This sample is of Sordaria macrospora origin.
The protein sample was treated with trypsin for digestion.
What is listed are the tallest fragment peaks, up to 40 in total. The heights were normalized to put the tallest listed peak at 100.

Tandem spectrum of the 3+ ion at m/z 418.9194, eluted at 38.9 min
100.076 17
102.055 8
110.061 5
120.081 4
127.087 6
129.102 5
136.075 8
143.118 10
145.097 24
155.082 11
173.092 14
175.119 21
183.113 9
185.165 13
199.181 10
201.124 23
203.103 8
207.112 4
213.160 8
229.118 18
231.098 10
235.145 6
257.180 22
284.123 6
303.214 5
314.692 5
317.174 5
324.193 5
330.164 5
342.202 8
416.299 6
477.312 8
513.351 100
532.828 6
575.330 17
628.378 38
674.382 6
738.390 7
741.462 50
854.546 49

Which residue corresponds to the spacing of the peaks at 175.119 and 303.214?
Observed difference: 128.095. Matching residue: lysine (K). Residue mass: 128.095.

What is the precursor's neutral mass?
Result 1253.736 Da; calc: (m/z − 1.00728) × 3.

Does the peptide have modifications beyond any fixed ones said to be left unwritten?
No, there is none to report.

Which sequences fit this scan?
  ATEVLLDPIKR, probability 0.99

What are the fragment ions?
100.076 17 ?
102.055 8 E immonium
110.061 5 ?
120.081 4 ?
127.087 6 ?
129.102 5 ?
136.075 8 ?
143.118 10 ?
145.097 24 a2
155.082 11 b2-H2O
173.092 14 b2
175.119 21 y1
183.113 9 ?
185.165 13 internal VL-CO
199.181 10 ?
201.124 23 internal EV-CO
203.103 8 internal TE-CO
207.112 4 ?
213.160 8 internal VL
229.118 18 internal EV
231.098 10 internal TE
235.145 6 ?
257.180 22 y4++
284.123 6 b3-H2O
303.214 5 y2
314.692 5 y5++
317.174 5 ?
324.193 5 internal EVL-H2O
330.164 5 internal TEV
342.202 8 internal EVL
416.299 6 y3
477.312 8 y8++
513.351 100 y4
532.828 6 y9-H2O++
575.330 17 ?
628.378 38 y5
674.382 6 ?
738.390 7 ?
741.462 50 y6
854.546 49 y7